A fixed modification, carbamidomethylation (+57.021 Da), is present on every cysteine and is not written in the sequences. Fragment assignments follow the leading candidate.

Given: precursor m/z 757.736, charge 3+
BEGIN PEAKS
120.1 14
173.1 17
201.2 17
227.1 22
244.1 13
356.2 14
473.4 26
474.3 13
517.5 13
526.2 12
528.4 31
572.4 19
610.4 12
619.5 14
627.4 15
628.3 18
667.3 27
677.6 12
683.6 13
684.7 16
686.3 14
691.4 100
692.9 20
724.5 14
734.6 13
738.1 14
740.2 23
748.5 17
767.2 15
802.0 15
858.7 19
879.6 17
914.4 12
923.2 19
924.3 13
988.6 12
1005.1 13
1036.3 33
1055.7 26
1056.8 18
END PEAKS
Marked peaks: 1055.7 = y9, 528.4 = y9²⁺, 802.0 = y14²⁺, 858.7 = y15²⁺, 923.2 = y16²⁺, 1036.3 = y18²⁺, 691.4 = y18³⁺, 201.2 = b2, 740.2 = b7, 988.6 = b9, 748.5 = b14-H2O²⁺, 173.1 = a2, 1056.8 = y9 isotope
Top candidate: VTPEELATM(ox)VEPSLKDLLNR
Match confidence: 90%
Modified residues: oxidation on M9
Theoretical neutral mass: 2270.1828 Da
Intensity explained: 45%
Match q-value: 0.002
Protein: Rhoptry kinase family protein ROP11 (Incomplete catalytic triad) (ROP11, S8G6C2)
Taxon: Toxoplasma gondii
Observed mass: 2270.186 Da

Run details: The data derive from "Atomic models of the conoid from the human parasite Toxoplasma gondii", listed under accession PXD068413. Species: Toxoplasma gondii. Cleavage enzyme: trypsin. Run on Orbitrap Eclipse. Low-resolution MS/MS; allow 0.5 m/z on fragment masses.